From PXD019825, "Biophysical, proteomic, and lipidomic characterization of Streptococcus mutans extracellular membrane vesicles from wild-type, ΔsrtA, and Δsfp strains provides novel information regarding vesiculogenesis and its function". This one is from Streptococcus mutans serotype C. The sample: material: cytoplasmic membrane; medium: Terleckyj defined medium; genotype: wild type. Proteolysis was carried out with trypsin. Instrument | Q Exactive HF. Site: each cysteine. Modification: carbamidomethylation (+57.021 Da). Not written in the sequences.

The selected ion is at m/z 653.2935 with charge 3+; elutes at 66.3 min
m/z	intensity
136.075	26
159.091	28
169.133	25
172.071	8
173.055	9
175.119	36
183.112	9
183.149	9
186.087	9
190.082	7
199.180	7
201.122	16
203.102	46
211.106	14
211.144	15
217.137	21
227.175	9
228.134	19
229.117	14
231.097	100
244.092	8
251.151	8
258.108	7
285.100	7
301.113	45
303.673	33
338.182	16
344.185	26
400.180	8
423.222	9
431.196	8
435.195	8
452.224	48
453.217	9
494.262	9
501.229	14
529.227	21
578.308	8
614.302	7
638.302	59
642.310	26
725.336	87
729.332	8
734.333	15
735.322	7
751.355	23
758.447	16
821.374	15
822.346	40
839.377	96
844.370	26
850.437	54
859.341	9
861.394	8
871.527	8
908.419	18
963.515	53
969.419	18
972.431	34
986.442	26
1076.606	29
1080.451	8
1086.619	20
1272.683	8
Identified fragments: 136.075 = Imm-Y | 159.091 = Imm-W | 175.119 = y1 | 183.112 = LS-H2O internal | 201.122 = LS internal | 217.137 = a2 | 244.092 = DQ internal | 251.151 = HL internal | 285.100 = M(ox)H internal | 338.182 = y2 | 435.195 = y3-NH3 | 452.224 = y3 | 501.229 = a4 | 529.227 = b4 | 578.308 = b5-CH4SO | 638.302 = y4 | 642.310 = b5 | 725.336 = y5 | 729.332 = b6 | 821.374 = y6-H2O | 822.346 = y6-NH3 | 839.377 = y6 | 844.370 = b7 | 969.419 = y7-NH3 | 972.431 = b8 | 986.442 = y7
Plausible peptides:
1) IMM(ox)HLSDQFNSWNYR, leaning
2) IM(ox)MHLSDQFNSWNYR, doubtful
The doubt is over which residue is modified.
Source protein: YrdC-like domain-containing protein (SMU_1377c, Q8DTG7)